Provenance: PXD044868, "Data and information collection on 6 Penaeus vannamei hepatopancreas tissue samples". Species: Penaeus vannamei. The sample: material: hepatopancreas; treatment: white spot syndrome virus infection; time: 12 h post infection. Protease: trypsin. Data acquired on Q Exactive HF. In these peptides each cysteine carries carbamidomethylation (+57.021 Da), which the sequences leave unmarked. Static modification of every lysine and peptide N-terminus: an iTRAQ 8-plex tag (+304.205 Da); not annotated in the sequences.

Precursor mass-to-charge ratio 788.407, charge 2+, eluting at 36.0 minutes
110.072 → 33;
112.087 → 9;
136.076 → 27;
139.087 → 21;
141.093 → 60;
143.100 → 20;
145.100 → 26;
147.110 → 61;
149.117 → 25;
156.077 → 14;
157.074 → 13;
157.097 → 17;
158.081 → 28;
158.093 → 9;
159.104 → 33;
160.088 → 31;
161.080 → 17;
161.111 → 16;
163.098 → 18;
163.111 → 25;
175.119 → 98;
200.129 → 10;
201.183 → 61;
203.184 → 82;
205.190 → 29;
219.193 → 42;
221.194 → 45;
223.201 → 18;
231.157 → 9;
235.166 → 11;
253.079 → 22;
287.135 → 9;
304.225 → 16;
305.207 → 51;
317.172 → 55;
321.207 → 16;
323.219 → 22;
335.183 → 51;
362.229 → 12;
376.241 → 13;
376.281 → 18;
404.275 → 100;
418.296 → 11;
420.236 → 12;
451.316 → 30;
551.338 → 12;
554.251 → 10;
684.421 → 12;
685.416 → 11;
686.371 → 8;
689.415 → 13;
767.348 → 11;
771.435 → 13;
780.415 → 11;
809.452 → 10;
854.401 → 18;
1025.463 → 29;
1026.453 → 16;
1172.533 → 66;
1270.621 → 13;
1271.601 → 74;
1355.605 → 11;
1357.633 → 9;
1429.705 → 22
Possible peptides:
* VFGNSVNSYER	0.99
Chemical formula: C62[13C]7H106N19[15N]O22; Explained intensity: 24%; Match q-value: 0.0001
Fragment matches: 175.119 -> y1, 554.251 -> y4, 854.401 -> y7, 1025.463 -> y9, 1172.533 -> y10, 404.275 -> b1, 551.338 -> b2, 809.452 -> b5, 158.093 -> y1-NH3, 287.135 -> y2-NH3, 376.281 -> a1, 112.087 -> imm. R-NH3, 136.076 -> imm. Y